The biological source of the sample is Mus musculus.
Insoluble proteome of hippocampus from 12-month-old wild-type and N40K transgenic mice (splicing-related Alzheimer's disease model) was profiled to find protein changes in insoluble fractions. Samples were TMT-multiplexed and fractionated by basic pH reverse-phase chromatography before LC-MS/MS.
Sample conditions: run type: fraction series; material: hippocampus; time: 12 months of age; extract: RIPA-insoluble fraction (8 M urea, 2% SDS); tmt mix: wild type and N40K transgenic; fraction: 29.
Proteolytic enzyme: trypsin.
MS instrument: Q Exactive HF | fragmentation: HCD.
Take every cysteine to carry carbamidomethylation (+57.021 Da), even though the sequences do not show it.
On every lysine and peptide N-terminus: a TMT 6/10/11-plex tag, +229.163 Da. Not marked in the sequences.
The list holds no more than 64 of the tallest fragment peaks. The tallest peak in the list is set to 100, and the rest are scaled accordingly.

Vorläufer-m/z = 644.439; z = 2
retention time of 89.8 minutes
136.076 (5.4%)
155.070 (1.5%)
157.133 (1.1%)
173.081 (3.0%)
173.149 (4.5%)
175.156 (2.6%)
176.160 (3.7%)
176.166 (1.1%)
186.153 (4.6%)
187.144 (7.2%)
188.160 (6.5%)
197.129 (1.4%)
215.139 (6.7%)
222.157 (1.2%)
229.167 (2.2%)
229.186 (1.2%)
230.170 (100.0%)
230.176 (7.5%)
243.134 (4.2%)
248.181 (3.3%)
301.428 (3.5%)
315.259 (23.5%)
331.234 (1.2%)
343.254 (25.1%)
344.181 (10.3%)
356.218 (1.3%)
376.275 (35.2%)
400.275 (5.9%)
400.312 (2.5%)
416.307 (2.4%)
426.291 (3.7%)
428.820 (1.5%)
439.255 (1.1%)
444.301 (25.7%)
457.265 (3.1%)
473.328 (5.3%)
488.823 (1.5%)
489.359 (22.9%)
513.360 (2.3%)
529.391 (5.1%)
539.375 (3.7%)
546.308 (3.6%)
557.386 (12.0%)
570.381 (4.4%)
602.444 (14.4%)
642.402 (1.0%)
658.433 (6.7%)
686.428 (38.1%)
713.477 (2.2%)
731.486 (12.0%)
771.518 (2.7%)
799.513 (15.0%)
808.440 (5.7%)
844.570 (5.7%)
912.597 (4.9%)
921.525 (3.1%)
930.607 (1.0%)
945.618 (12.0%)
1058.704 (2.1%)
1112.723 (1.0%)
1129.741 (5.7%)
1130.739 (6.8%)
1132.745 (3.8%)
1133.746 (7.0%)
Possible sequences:
  ITIEILK (low)
  ITLELLK (very low)
Mass alone cannot separate the I and L versions.
Fragment assignments (top candidate): internal-TI-28 at 187.144 | internal-TI-18 at 197.129 | internal-TI at 215.139 | intact tag at 230.170 | internal-IE at 243.134 | a1 at 315.259 | b1 at 343.254 | internal-TIE at 344.181 | internal-IEI at 356.218 | y1 at 376.275 | a2 at 416.307 | b2-18 at 426.291 | b2 at 444.301 | internal-TIEI at 457.265 | y2 at 489.359 | a3 at 529.391 | b3-18 at 539.375 | b3 at 557.386 | y3 at 602.444 | a4 at 658.433 | b4 at 686.428 | y4-18 at 713.477 | y4 at 731.486 | a5 at 771.518 | b5 at 799.513 | y5 at 844.570 | b6 at 912.597 | y6 at 945.618
Probably mixed in: TSQVYLIVQVPPK (3+), giving y2 at 473.328 | b3 at 546.308 | y3 at 570.381 | b5 at 808.440 | b6 at 921.525